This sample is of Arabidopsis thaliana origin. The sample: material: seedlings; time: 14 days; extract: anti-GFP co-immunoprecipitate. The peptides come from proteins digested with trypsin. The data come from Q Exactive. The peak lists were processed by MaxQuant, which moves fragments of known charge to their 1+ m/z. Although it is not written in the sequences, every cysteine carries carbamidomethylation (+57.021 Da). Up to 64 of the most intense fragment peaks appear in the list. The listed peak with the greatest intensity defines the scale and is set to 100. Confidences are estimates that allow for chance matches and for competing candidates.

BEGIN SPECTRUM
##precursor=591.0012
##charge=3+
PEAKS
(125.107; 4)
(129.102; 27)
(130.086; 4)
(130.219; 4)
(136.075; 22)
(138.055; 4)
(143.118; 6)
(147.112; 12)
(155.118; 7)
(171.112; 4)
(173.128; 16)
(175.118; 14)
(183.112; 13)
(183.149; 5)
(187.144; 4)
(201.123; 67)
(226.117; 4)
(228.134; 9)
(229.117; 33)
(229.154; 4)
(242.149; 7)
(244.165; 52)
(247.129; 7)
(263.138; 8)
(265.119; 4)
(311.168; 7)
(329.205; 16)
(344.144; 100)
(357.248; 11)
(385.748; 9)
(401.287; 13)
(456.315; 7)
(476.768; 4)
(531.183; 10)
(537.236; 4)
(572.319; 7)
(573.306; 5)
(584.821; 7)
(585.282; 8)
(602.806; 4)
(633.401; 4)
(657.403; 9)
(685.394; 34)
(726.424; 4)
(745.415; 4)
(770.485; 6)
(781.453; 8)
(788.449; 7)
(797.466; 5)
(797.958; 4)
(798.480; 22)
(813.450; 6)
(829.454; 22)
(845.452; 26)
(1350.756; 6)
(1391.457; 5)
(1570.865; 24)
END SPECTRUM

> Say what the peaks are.
147.112: y1 +K, 244.165: y2 +P, 357.248: y3 +L, 456.315: y4 +V, 845.452: y8, 1570.865: y15, 829.454: y16++ +S, 201.123: b2 +LS, 685.394: b7, 798.480: b8 +L, 584.821: b12++, 129.102: y1-H2O, 130.086: y1-NH3, 183.112: b2-H2O, 781.453: b8-NH3, 173.128: a2, 657.403: a7, 770.485: a8, 242.149: internal LQ

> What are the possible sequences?
LSATRGVLQGNAM[Oxidation]VLPK - 99%

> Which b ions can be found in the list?
b2, b7, b8 and b12.